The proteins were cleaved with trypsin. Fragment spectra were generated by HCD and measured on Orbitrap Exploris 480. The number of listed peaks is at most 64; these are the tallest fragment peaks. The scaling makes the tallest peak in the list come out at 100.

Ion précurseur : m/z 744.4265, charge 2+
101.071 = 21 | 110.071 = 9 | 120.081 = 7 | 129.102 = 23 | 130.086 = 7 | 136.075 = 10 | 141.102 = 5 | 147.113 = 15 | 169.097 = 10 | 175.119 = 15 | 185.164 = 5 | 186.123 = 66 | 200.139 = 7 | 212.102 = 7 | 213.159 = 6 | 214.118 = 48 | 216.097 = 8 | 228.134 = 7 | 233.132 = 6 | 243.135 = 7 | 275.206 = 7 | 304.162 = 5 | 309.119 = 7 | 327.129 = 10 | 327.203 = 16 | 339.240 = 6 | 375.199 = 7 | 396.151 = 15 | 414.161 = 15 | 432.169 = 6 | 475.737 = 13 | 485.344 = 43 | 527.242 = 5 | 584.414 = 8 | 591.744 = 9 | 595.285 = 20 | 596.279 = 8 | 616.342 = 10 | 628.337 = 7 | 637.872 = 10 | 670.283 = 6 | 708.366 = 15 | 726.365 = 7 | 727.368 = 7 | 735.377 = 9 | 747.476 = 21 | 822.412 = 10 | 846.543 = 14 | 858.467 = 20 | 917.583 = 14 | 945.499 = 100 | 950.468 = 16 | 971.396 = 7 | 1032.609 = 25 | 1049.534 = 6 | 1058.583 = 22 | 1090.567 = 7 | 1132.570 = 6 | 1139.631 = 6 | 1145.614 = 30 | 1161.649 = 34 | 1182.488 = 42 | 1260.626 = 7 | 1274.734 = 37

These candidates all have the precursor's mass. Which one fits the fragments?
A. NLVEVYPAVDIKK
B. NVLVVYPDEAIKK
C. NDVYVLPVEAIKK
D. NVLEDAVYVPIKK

D
Looking at matched b and y ions, we get 6 for A, 7 for B, 2 for C and 13 for D.

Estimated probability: 99%
Ion assignments:
ion	m/z
y1-18	129.10
y1-17	130.09
immonium Y	136.08
y1	147.11
a2	186.12
b2	214.12
y2	275.21
b3	327.20
PIK internal	339.24
y4	485.34
y5	584.41
y11^2	637.87
y6	747.48
y7	846.54
y8	917.58
y9	1032.61
y10	1161.65
y11	1274.73
Probable co-eluting peptide: HLESQLNQVPNWDYC[Carbamidomethyl]AEK/3 at m/z 744.34, with b5 595.29, y5 670.28, b6 708.37, b7 822.41, b8 950.47, y7 971.40, b9 1049.53, y9 1182.49, b11 1260.63